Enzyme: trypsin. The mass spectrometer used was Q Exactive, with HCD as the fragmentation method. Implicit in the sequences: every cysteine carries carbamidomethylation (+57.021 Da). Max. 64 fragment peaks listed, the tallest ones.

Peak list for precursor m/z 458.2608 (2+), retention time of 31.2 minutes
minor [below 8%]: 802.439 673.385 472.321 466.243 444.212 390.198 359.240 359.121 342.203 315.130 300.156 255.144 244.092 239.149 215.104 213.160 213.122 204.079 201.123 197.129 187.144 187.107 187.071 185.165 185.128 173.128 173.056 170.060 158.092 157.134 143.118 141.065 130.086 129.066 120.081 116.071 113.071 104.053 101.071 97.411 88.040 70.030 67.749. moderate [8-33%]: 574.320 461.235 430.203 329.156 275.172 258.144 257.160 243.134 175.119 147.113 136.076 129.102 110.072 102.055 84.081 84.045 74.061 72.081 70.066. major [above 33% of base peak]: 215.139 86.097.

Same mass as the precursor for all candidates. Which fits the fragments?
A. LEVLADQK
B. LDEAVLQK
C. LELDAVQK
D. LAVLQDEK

A
Series b and y, matched ions: 8 for A, 3 for B, 5 for C and 3 for D.

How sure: 0.99
What each peak is:
72.081: immonium V
84.045: immonium E-H2O
84.081: immonium K-NH3
86.097: immonium L/I
88.040: immonium D
101.071: immonium Q
102.055: immonium E
129.102: y1-H2O
130.086: y1-NH3
147.113: y1
157.134: LA-CO internal
185.128: LA internal
185.165: VL-CO internal
187.071: AD internal
213.160: VL internal
215.139: a2
243.134: b2
244.092: DQ internal
257.160: y2-H2O
258.144: y2-NH3
275.172: y2
300.156: LAD internal
315.130: ADQ internal
342.203: b3
390.198: y3
444.212: y4-NH3
461.235: y4
574.320: y5
673.385: y6